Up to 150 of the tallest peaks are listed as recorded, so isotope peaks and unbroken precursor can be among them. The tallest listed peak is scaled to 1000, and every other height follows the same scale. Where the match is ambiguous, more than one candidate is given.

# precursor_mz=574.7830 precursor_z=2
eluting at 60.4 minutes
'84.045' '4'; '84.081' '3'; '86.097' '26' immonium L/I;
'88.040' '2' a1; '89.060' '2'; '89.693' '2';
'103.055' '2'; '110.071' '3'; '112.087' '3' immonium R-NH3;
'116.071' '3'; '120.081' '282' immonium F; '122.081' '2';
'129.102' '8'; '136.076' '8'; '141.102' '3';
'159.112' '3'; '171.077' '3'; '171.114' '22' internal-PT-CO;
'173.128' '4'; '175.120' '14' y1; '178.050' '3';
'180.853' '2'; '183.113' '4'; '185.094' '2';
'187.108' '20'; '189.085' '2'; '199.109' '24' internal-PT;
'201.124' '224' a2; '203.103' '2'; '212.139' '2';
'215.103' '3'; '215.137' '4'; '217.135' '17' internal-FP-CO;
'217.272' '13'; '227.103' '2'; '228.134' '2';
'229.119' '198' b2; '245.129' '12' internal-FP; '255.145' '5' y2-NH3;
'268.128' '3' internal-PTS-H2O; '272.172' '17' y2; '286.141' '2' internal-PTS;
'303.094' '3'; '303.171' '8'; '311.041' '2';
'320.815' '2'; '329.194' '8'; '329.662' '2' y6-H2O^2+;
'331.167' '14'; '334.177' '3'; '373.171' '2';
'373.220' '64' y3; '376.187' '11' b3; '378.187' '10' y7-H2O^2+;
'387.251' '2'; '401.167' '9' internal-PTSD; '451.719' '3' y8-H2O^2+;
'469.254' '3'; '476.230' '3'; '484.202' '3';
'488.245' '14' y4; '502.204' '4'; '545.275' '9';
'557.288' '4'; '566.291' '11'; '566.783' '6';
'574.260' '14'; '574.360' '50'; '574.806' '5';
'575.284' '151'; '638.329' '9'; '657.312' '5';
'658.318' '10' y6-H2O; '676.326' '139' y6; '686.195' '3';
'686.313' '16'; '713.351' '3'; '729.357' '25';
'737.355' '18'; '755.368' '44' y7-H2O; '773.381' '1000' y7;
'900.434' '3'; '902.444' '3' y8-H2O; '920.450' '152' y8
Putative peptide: DLFPTSDTPR (0.99)
Chemical formula: C50H77N13O18
Calculated mass: 1147.5510 Da
Precursor error: +0.4 ppm
Source protein: RNA polymerase II-associated protein 3 (RPAP3, Q9H6T3)
Measured neutral mass: 1147.551 Da
Order not shown by the fragments: D1-L2, T5-S6

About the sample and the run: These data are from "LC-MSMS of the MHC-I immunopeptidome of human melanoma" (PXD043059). The biological material was derived from Homo sapiens. Prep note: protease digestion skipped. Analysis was carried out on orbitrap.